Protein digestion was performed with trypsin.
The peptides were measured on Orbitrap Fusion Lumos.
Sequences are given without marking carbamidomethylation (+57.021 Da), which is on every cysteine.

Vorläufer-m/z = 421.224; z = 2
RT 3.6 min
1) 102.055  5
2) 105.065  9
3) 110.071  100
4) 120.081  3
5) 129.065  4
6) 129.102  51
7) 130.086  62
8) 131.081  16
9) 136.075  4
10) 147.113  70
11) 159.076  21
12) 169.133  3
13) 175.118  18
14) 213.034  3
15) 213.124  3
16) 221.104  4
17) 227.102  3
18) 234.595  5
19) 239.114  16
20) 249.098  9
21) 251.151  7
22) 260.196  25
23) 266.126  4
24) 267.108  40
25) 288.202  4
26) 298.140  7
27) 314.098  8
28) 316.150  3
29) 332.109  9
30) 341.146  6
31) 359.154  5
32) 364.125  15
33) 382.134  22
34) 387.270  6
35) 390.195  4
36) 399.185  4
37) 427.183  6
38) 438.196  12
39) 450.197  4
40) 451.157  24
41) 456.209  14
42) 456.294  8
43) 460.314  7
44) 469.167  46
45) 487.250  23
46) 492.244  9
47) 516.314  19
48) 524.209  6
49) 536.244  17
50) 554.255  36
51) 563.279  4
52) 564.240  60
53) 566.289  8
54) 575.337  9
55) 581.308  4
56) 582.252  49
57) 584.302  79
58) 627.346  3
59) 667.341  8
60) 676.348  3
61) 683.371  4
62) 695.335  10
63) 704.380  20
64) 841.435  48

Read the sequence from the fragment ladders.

The 2+ precursor ion, m/z 421.224, has neutral mass 840.433 Da.

Series: y; read from: C-terminus; start: water plus a proton (19.018):
y1 147.113: +128.095 = K
y2 260.196: +113.083 = L/I
y4 460.314: +200.118 = a gap (could be L/I + S, or T + V, in either order)
y5 575.337: +115.023 = D
y6 704.380: +129.043 = E
Intact peptide (MH+) less the final y ion: 137.06 = H

Beginning at a proton (1.007), read the b ions from the N-terminus:
b2 267.108: +266.101 = a gap (could be E + H, in either order)
b3 382.134: +115.026 = D
b4 469.167: +87.033 = S
b5 582.252: +113.085 = L/I
b6 695.335: +113.083 = L/I
From the last b ion to the whole peptide (MH+ - H2O): 128.10 = K

Assigned peptide HEDSLLK, theoretical mass 840.434 Da. The mass differences alone cannot distinguish L from I.

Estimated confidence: very strong
What each peak is:
y1 147.113
y2 260.196
y4 460.314
y5 575.337
y6 704.380
b2 267.108
b3 382.134
b4 469.167
b5 582.252
b6 695.335
y1-H2O 129.102
y1-NH3 130.086
b2-H2O 249.098
b3-H2O 364.125
b4-H2O 451.157
b5-H2O 564.240
a2 239.114
a5 554.255
a6 667.341
p 841.435
internal DSL-H2O 298.140
internal EDS-H2O 314.098
internal DSL 316.150
internal EDS 332.109
E immonium 102.055
H immonium 110.071